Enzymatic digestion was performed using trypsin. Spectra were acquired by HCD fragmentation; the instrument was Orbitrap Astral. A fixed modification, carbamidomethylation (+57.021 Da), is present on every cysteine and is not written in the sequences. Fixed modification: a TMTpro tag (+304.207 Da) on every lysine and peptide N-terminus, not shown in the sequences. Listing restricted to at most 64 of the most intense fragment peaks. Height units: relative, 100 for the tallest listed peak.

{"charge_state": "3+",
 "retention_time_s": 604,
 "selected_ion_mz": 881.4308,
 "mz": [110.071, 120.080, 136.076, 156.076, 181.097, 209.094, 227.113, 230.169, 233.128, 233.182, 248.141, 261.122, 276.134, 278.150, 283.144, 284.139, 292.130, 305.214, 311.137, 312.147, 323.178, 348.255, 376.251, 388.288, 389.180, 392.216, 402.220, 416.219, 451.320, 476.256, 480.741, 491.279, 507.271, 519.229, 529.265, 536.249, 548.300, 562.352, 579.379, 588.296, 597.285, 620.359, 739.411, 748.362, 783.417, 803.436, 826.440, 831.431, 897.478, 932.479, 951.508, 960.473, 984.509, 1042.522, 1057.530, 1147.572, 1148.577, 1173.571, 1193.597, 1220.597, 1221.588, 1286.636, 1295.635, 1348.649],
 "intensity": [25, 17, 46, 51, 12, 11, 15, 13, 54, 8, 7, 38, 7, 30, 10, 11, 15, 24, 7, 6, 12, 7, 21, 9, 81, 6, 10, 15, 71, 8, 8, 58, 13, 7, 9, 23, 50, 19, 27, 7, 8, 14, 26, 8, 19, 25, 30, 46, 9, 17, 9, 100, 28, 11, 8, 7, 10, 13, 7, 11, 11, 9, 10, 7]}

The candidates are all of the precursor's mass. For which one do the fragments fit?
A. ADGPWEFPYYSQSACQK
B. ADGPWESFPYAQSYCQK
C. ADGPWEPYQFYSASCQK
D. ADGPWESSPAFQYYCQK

Pick C, ADGPWEPYQFYSASCQK. Matched b and y ions by option: 9 for A, 8 for B, 15 for C and 9 for D.

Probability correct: 99%
Marked peaks:
b6 960.473
internal PYQ 389.180
y1 451.320
b2 491.279
internal PY-CO 233.128
b3 548.300
imm. Y 136.076
b5 831.431
internal PY 261.122
y4 826.440
y6 984.509
y2 579.379
y3 739.411
a5 803.436
cleaved tag 305.214
internal PYQF 536.249
b1 376.251
y2-NH3 562.352
imm. F 120.080
a6 932.479
internal YQ 292.130
internal PW 284.139
b8 1220.597
y7 13C 1148.577
internal FY-CO 283.144
y5 897.478
b7 1057.530
b9 1348.649
internal QF-CO 248.141
y7 1147.572
internal FY 311.137
internal QF 276.134
a1 348.255